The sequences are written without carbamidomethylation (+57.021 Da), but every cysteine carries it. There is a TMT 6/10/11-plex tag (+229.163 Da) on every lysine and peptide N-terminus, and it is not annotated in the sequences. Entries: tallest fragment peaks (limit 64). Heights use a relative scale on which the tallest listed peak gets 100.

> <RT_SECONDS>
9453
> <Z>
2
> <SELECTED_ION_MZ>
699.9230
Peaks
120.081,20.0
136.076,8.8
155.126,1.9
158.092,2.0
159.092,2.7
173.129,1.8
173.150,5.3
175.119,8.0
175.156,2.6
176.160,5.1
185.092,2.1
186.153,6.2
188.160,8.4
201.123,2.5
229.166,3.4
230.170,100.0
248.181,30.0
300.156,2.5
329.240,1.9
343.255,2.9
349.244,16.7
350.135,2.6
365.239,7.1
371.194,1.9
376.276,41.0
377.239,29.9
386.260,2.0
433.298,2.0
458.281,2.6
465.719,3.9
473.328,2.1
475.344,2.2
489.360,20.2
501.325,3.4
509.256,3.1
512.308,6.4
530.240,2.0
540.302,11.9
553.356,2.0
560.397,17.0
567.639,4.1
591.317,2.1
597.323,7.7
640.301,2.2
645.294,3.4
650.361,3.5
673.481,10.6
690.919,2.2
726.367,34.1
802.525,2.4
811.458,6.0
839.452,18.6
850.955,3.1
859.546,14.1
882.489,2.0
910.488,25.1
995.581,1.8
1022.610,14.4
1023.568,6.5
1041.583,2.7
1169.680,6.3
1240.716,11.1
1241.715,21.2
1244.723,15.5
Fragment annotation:
- 376.276: y1 +K
- 489.360: y2 +L
- 560.397: y3 +A
- 673.481: y4 +L
- 802.525: y5 +E
- 859.546: y6 +G
- 1022.610: y7 +Y
- 377.239: b1 +F
- 540.302: b2 +Y
- 597.323: b3 +G
- 726.367: b4 +E
- 839.452: b5 +L
- 910.488: b6 +A
- 1023.568: b7 +L
- 349.244: a1
- 512.308: a2
- 811.458: a5
- 882.489: a6
- 995.581: a7
- 690.919: prec-H2O++
- 300.156: internal GEL
- 350.135: internal YGE
- 371.194: internal GELA
- 120.081: immonium F
- 136.076: immonium Y
- 230.170: whole tag
Top candidate: FYGELALK
Chance of being right: 0.99
Modifications: only the fixed ones; Precursor mass error: -0.7 ppm; Cleavages seen: 7 of 7; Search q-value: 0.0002; Protein: DNA-dependent protein kinase catalytic subunit (PRKDC, P78527); Protein positions: 156-163

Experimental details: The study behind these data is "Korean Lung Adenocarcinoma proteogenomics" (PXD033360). The origin of the sample is Homo sapiens. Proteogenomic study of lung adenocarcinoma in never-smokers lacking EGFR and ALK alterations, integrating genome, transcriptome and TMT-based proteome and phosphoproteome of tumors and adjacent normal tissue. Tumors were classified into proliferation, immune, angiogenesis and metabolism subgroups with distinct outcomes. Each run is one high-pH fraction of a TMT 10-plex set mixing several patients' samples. Conditions of this sample: material: lung tissue; clinical group: never-smoker lung adenocarcinoma without EGFR or ALK alteration; extract: tryptic peptides, high-pH reversed-phase fraction, global proteome; fraction: 19. Digestion: trypsin. Fragmentation by HCD; spectra measured on Q Exactive.